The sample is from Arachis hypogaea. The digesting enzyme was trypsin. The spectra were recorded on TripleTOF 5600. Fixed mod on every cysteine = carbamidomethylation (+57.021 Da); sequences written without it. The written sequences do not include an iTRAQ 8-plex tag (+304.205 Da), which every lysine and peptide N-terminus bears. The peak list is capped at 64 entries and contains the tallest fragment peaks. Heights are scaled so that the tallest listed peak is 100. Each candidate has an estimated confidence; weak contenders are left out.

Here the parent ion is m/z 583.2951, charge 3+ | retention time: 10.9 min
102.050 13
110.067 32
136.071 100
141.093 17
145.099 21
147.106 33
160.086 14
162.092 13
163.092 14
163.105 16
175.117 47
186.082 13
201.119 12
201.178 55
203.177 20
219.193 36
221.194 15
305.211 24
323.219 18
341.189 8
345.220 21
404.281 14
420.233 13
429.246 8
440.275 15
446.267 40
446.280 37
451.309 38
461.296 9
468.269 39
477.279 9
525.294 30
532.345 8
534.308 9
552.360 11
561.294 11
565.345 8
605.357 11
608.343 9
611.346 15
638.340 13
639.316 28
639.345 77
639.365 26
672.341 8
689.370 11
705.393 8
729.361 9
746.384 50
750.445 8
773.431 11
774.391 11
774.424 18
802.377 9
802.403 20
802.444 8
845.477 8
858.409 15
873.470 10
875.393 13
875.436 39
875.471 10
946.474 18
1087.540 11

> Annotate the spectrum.
y(1)+	175.117
y(3)+	345.220
y(4)+	446.267
y(5)+	561.294
y(6)+	689.370
y(7)+	746.384
y(8)+	875.436
y(9)+	946.474
b(1)+	468.269
b(2)+	525.294
b(3)+	639.345
b(4)+	802.403
y(4)-NH3+	429.246
y(6)-NH3+	672.341
y(7)-NH3+	729.361
y(8)-NH3+	858.409
a(1)+	440.275
a(3)+	611.346
cleaved tag	305.211

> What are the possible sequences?
YGNYAEGQDTGIR [0.99]

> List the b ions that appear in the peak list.
b1, b2, b3 and b4.